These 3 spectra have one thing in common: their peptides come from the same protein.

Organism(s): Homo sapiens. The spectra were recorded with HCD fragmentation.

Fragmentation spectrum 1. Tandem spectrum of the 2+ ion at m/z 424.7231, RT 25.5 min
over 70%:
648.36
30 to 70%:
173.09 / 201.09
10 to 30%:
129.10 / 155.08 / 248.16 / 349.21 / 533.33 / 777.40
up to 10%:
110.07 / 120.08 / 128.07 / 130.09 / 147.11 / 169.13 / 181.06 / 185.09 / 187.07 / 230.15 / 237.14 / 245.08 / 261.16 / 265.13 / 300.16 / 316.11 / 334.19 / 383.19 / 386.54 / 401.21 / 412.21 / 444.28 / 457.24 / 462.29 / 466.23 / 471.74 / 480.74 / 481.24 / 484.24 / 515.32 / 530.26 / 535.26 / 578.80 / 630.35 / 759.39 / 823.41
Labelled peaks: 648.36 y6 | 173.09 a2 | 201.09 b2 | 349.21 y3 | 129.10 y1-H2O | 533.33 y5 | 777.40 y7 | 248.16 y2 | 462.29 y4 | 147.11 y1 | 316.11 b3 | 630.35 y6-H2O | 759.39 y7-H2O | 300.16 int DAL | 230.15 y2-H2O | 130.09 y1-NH3 | 187.07 int DA | 401.21 int DALT | 515.32 y5-H2O | 444.28 y4-H2O | 245.08 int ED
Top candidate: AEDALTTK
Conf.: 99%

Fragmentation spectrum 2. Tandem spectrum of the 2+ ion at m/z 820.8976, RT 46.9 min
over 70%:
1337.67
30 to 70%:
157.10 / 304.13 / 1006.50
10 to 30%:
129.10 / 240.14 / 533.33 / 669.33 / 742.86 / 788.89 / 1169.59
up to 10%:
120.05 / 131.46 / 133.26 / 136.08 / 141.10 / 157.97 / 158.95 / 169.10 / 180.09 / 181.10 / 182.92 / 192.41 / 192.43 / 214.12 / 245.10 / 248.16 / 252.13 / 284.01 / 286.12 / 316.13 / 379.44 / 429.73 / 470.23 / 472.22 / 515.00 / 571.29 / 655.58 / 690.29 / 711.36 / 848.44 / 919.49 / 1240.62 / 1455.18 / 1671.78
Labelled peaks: 1337.67 y13 | 304.13 b3 | 157.10 b2 | 1006.50 y10 | 1169.59 y11 | 240.14 b3-CH4SO | 129.10 a2 | 669.33 y13++ | 742.86 y14++ | 533.33 y5 | 788.89 p-CH4SO++ | 919.49 y9 | 472.22 b5 | 848.44 y8 | 169.10 int PA | 1240.62 y12 | 141.10 int PA-CO | 245.10 int M[+15.9949]P | 136.08 imm. Y | 316.13 int M[+15.9949]PA | 286.12 b3-H2O | 248.16 y2
Top candidate: GVM[+15.9949]PAYSAAEDALTTK
Conf.: 99%

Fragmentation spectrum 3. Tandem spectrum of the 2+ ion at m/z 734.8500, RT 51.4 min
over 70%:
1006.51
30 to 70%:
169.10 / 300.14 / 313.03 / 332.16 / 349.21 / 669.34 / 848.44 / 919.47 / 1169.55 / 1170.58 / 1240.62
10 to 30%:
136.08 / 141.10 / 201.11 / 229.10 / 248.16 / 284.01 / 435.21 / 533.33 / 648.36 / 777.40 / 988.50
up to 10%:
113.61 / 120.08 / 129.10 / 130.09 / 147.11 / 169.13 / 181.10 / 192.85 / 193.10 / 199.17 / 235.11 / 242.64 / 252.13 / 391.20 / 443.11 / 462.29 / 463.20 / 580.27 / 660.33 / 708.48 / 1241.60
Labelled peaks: 1006.51 y10 | 300.14 b3 | 1169.55 y11 | 1240.62 y12 | 669.34 y13++ | 848.44 y8 | 919.47 y9 | 349.21 y3 | 332.16 int PAY | 169.10 int PA | 136.08 imm. Y | 533.33 y5 | 435.21 a4 | 777.40 y7 | 229.10 b2 | 141.10 int PA-CO | 648.36 y6 | 248.16 y2 | 201.11 a2 | 988.50 y10-H2O | 463.20 b4 | 462.29 y4 | 660.33 y13-H2O++ | 129.10 y1-H2O | 235.11 int AY | 147.11 y1 | 130.09 y1-NH3
Top candidate: MPAYSAAEDALTTK
Conf.: 90%

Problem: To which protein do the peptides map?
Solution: Ketimine reductase mu-crystallin (CRYM, Q14894).

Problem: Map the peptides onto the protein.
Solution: GVMPAYSAAEDALTTK (60-75), MPAYSAAEDALTTK (62-75), AEDALTTK (68-75).

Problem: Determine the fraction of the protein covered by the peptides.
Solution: covered=16; length=314 residues; coverage=5%